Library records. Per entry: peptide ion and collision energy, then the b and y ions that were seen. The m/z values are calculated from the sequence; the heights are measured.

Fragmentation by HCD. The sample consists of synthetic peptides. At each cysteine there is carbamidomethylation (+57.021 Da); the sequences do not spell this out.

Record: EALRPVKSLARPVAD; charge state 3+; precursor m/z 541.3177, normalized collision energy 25
134.0448 449 y1
201.0870 133 b2
205.0819 300 y2
314.1711 18 b3
333.7003 14 b6^2
371.2163 49 y7^2
397.7478 114 b7^2
401.2031 132 y4
414.7323 203 y8^2
441.2638 437 b8^2
470.2722 111 b4
478.7798 191 y9^2
497.8058 235 b9^2
533.3244 46 b10^2
557.3042 172 y5
576.8404 82 y11^2
611.3749 177 b11^2
628.3413 999 y6
654.8909 86 y12^2
666.3933 265 b6
709.4355 297 b13^2
711.4330 360 y13^2
741.4254 408 y7
744.9541 504 b14^2
746.9515 102 y14^2
794.4883 432 b7
828.4574 892 y8
956.5524 47 y9

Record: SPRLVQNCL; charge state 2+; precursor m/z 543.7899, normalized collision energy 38
132.1019 148 y1
185.0921 33 b2
277.1765 56 b5^2
292.1326 364 y2
341.1932 395 b3
398.2272 70 b7^2
406.1755 26 y3
454.2773 377 b4
478.2426 38 b8^2
553.3456 999 b5
681.4042 998 b6
795.4471 862 b7
902.4877 41 y7
955.4778 61 b8

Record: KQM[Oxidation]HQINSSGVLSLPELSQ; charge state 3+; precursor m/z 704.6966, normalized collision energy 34
147.0764 926 y1
234.1084 999 y2
257.1608 13 b2
335.1605 43 b5^2
347.1925 122 y3
391.7025 39 b6^2
448.7240 84 b7^2
476.2351 25 y4
492.2400 48 b8^2
535.7560 47 b9^2
541.2551 74 b4
564.2667 505 b10^2
573.2878 344 y5
613.8010 674 b11^2
669.3137 86 b5
670.3430 259 b12^2
686.3719 43 y6
713.8590 326 b13^2
770.4011 151 b14^2
782.3978 108 b6
883.4487 52 b16^2
896.4407 53 b7
983.4727 35 b8
1070.5048 27 b9
1127.5262 60 b10
1226.5946 59 b11
1426.7107 18 b13

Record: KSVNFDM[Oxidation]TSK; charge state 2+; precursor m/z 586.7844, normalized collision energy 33
147.1128 486 y1
216.1343 468 b2
234.1448 536 y2
315.2027 241 b3
335.1925 350 y3
346.1741 49 b6^2
419.6918 48 b7^2
429.2456 59 b4
429.6867 26 y7^2
482.2279 467 y4
576.3140 109 b5
597.2549 373 y5
691.3409 365 b6
744.3232 390 y6
838.3763 79 b7
858.3662 773 y7
939.4241 105 b8
957.4346 560 y8
1026.4561 238 b9
1044.4667 999 y9

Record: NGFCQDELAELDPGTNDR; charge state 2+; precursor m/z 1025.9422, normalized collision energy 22
172.0717 9 b2
175.1190 21 y1
290.1459 13 y2
319.1401 48 b3
404.1888 35 y3
479.1707 17 b4
505.2365 11 y4
562.2579 12 y5
607.2293 20 b5
659.3107 999 y6
722.2562 22 b6
774.3376 360 y7
851.2988 43 b7
866.8758 53 y15^2
887.4218 193 y8
940.4100 34 y16^2
964.3829 105 b8
968.9207 15 y17^2
1016.4644 325 y9
1035.4200 110 b9
1087.5015 237 y10
1164.4626 107 b10
1200.5854 123 y11
1277.5466 143 b11
1329.6281 64 y12
1392.5736 415 b12
1444.6550 71 y13
1572.7136 59 y14
1732.7443 40 y15

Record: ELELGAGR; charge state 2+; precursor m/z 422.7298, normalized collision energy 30
175.1190 147 y1
180.6031 21 y4^2
232.1404 134 y2
237.1452 18 y5^2
243.1339 177 b2
303.1775 119 y3
360.1990 999 y4
372.1765 64 b3
473.2831 507 y5
602.3256 494 y6
613.3192 32 b6

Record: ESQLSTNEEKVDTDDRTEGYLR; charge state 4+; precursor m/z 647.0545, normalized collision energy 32
175.1190 308 y1
217.0819 81 b2
288.2030 39 y2
345.1405 137 b3
447.7432 325 y7^2
505.2567 999 y8^2
508.2878 167 y4
562.7702 56 y9^2
613.2940 454 y10^2
637.3304 61 y5
647.3046 514 y16^3
670.8075 408 y11^2
680.9871 105 y17^3
709.9978 184 y18^3
720.3417 480 y12^2
738.3781 87 y6
747.6925 50 y19^3
784.3892 351 y13^2
848.9105 241 y14^2
913.4318 152 y15^2
970.4532 102 y16^2
1064.4930 91 y18^2

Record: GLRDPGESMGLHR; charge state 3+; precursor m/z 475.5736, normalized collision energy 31
156.5926 31 y2^2
171.1128 18 b2
175.1190 260 y1
213.1346 15 y3^2
221.6241 10 b4^2
241.6453 84 y4^2
270.1505 14 b5^2
298.6612 85 b6^2
307.1656 106 y5^2
312.1779 179 y2
327.2139 16 b3
350.6816 104 y6^2
363.1825 112 b7^2
406.6985 118 b8^2
425.2619 100 y3
442.2408 284 b4
482.2834 999 y4
492.2400 71 y9^2
539.2936 17 b5
596.3151 296 b6
613.3239 311 y5
627.8040 47 y11^2
700.3559 394 y6
725.3577 424 b7
812.3897 351 b8
829.3985 49 y7
886.4200 39 y8
943.4302 13 b9
983.4727 10 y9
1000.4517 45 b10
1113.5358 12 b11

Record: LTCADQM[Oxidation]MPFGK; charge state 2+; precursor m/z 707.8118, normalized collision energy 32
147.1128 167 y1
204.1343 351 y2
215.1390 259 b2
351.2027 158 y3
448.2554 999 y4
579.2960 111 y5
600.7460 128 y10^2
726.3314 153 y6
969.4169 375 y8
1040.4540 426 y9
1200.4846 273 y10

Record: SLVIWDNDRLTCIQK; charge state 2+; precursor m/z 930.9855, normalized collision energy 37
147.1128 108 y1
201.1234 999 b2
275.1714 63 y2
300.1918 620 b3
388.2554 33 y3
413.2758 32 b4
548.2861 32 y4
649.3338 54 y5
781.3932 35 y12^2
918.5189 113 y7
1099.5531 41 b9
1147.5889 183 y9
1212.6372 22 b10
1262.6157 164 y10
1448.6951 357 y11
1561.7792 172 y12

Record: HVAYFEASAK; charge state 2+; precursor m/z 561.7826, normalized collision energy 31
147.1128 261 y1
218.1499 98 y2
237.1346 779 b2
305.1819 120 y3
308.1717 76 b3
374.1767 39 b6^2
376.2191 131 y4
471.2350 47 b4
505.2617 84 y5
618.3035 35 b5
652.3301 104 y6
747.3461 82 b6
815.3934 142 y7
818.3832 55 b7
886.4305 999 y8
985.4989 300 y9

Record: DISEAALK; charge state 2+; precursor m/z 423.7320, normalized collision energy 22
147.1128 13 y1
229.1183 155 b2
260.1969 15 y2
309.6765 8 y6^2
316.1503 12 b3
331.2340 14 y3
366.2185 12 y7^2
402.2711 33 y4
516.2300 1 b5
531.3137 45 y5
587.2672 5 b6
618.3457 999 y6
700.3512 1 b7
731.4298 2 y7

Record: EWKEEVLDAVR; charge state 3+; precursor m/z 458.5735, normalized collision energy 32
173.1159 5 y3^2
175.1190 192 y1
230.6293 8 y4^2
274.1874 100 y2
287.1714 32 y5^2
316.1292 9 b2
336.7056 1 y6^2
345.2245 526 y3
351.6583 2 b5^2
401.1925 1 b6^2
444.2242 20 b3
460.2514 999 y4
529.7957 24 y9^2
573.3355 378 y5
622.8353 2 y10^2
702.3093 39 b5
801.3777 21 b6
930.4891 17 y8
1058.5841 2 y9

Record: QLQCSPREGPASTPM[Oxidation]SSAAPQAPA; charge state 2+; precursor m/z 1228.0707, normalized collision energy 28
187.1077 286 y2
242.1499 35 b2
258.1448 281 y3
370.2085 65 b3
386.2034 22 y4
483.2562 999 y5
530.2391 20 b4
554.2933 138 y6
617.2712 23 b5
625.3304 8 y7
706.8330 6 b13^2
712.3624 7 y8
799.3945 8 y9
828.8771 5 b15^2
870.4250 25 b7
871.4124 14 y18^2
872.3931 6 b16^2
915.9091 14 b17^2
919.9387 16 y19^2
946.4299 29 y10
951.4277 22 b18^2
963.4547 6 y20^2
986.9462 86 b19^2
999.4677 45 b8
1035.4725 18 b20^2
1043.4701 88 y21^2
1043.4827 88 y11
1056.4891 43 b9
1099.5018 40 b21^2
1135.0204 69 b22^2
1144.5303 9 y12
1224.5790 46 b11
1231.5624 8 y13
1311.6110 40 b12
1412.6587 145 b13
1456.6737 6 y16
1656.7468 14 b15
1743.7789 8 b16
1830.8109 14 b17
1838.8701 27 y19
1901.8480 22 b18
1925.9022 7 y20
1972.8851 133 b19